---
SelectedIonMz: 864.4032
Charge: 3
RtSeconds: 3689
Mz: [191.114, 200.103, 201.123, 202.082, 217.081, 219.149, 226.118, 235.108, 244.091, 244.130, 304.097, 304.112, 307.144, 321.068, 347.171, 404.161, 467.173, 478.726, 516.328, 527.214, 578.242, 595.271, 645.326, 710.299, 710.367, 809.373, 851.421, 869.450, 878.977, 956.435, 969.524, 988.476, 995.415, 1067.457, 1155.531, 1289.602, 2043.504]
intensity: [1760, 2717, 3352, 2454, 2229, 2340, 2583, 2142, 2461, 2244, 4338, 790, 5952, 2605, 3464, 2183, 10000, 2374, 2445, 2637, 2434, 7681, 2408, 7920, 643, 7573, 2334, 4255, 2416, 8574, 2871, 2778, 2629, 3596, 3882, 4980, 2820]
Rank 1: ATEDQLKTVMGDFAQFVDKC(+57.02)C(+57.02)K - probable, 90%
Formula: C110H175N29O37S3 | Bonds covered: 8 of 21 | Protein: Albumin (Alb, P02770) | Protein positions: 563-584 | Observed mass: 2590.188 Da | Residues whose order the peaks leave open: A1-D12, A14-Q15, C21-K22
Fragment ions: y3 467.173, y7 956.435, y5 710.299, y4 595.271, y6 809.373, y2 307.144, b12 1289.602, int(MGD) 304.097, y9 1155.531, y8-NH3 1067.457, int(FAQ) 347.171, int(TV) 201.123, int(AQ) 200.103, b5-H2O 527.214, int(C(+57.02)C(+57.02)) 321.068, int(DQ) 244.091, y4-NH3 578.242, y7²⁺ 478.726, int(DK) 244.130, int(DKC(+57.02)) 404.161

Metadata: Sample from Rattus rattus. Experimental condition: material: limb bone; extract: acid-insoluble guanidine hydrochloride extract. Proteolysis was carried out with trypsin. Acquisition was done on Q Exactive HF.